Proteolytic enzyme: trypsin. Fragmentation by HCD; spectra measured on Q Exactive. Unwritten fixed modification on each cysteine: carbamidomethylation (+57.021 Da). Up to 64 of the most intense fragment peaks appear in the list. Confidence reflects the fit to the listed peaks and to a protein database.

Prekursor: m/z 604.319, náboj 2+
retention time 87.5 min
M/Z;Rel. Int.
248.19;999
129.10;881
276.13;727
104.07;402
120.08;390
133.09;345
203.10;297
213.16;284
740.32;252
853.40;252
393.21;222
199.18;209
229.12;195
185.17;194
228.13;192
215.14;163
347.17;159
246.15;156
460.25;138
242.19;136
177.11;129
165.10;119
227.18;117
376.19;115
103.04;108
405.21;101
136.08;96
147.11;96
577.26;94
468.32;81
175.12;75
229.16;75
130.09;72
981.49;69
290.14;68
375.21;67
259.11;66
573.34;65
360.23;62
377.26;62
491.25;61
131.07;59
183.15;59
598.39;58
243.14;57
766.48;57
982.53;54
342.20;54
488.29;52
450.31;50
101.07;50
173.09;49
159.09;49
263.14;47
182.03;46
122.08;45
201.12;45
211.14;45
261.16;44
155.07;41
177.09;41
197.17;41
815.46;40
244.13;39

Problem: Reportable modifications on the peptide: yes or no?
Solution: The answer is yes: acetylation on the N-terminus.

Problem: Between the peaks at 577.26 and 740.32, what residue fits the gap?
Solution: A residue mass of 163.06, that of tyrosine (Y), matches the observed gap of 163.06.

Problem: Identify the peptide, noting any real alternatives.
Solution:
- (+42.01)-ALKIYGDGSNK, confident, 99%

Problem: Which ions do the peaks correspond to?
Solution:
y1-H2O 129.10
y1-NH3 130.09
imm Y 136.08
y1 147.11
y2-NH3 244.13
y2 261.16
b7-H2O 2+ 393.21
y4 405.21
b4-H2O 450.31
b4 468.32
y9 2+ 491.25
y6 577.26
y7 740.32
y8 853.40
y9 981.49

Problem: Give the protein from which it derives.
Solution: Uncharacterized protein (Mp_7g04100, A0AAF6BVZ3), residues 2 to 12.

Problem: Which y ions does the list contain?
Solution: y1, y2, y4, y6, y7, y8 and y9.